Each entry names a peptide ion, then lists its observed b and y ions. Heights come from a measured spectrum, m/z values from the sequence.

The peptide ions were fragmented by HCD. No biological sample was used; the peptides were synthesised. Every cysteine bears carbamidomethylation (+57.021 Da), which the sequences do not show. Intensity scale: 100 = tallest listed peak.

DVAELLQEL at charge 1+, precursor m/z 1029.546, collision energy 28
- 215.103,12% b2
- 286.140,17% b3
- 389.203,15% y3
- 415.182,87% b4
- 502.287,9% y4
- 528.266,100% b5
- 641.350,40% b6
- 898.452,27% b8

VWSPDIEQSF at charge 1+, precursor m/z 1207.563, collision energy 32
- 166.086,36% y1
- 253.118,47% y2
- 286.155,84% b2
- 373.187,72% b3
- 381.177,41% y3
- 510.219,17% y4
- 585.267,24% b5
- 623.304,20% y5
- 698.351,53% b6
- 827.393,29% b7
- 835.383,100% y7
- 922.415,26% y8
- 955.452,15% b8
- 1042.484,7% b9

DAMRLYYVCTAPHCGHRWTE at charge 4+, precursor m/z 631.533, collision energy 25
- 148.060,5% y1
- 187.071,5% b2
- 249.108,1% y2
- 294.152,1% b5²⁺
- 375.684,7% b6²⁺
- 393.842,2% y9³⁺
- 457.215,17% b7²⁺
- 474.213,2% b4
- 504.547,15% y12³⁺
- 506.750,6% b8²⁺
- 537.570,8% y13³⁺
- 541.733,4% y8²⁺
- 587.297,7% b5
- 590.259,30% y9²⁺
- 591.924,3% y14³⁺
- 625.778,11% y10²⁺
- 676.302,34% y11²⁺
- 736.007,3% y17³⁺
- 750.360,29% b6
- 756.317,100% y12²⁺
- 779.687,16% y18³⁺
- 803.366,2% y19³⁺
- 805.851,31% y13²⁺
- 887.383,11% y14²⁺
- 913.424,35% b7
- 945.400,2% y7
- 968.914,2% y15²⁺
- 1012.492,11% b8
- 1179.511,1% y9

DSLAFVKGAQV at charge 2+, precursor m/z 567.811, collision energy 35
- 118.086,22% y1
- 203.066,55% b2
- 246.145,12% y2
- 316.150,63% b3
- 374.203,4% y4
- 387.187,43% b4
- 502.298,100% y5
- 534.256,13% b5
- 601.367,61% y6
- 633.324,5% b6
- 748.435,77% y7
- 818.441,6% b8
- 819.472,67% y8
- 889.478,10% b9
- 932.556,5% y9
- 1017.536,4% b10

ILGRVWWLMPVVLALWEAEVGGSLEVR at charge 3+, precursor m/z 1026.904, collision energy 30
- 175.119,25% y1
- 227.175,12% b2
- 274.187,19% y2
- 284.197,4% b3
- 403.230,11% y3
- 516.314,5% y4
- 578.328,5% b9²⁺
- 603.346,14% y5
- 626.855,9% b10²⁺
- 660.367,55% y6
- 676.389,11% b11²⁺
- 717.389,100% y7
- 725.446,9% b6
- 725.923,27% b12²⁺
- 782.465,15% b13²⁺
- 816.457,39% y8
- 817.984,12% b14²⁺
- 911.525,11% b7
- 945.500,36% y9
- 967.565,13% b16²⁺
- 1016.537,49% y10
- 1024.609,17% b8
- 1028.051,55% y19²⁺
- 1145.580,35% y11
- 1155.650,44% b9
- 1331.659,36% y12
- 1351.771,8% b11
- 1444.743,13% y13
- 1450.839,9% b12
- 1748.044,8% b15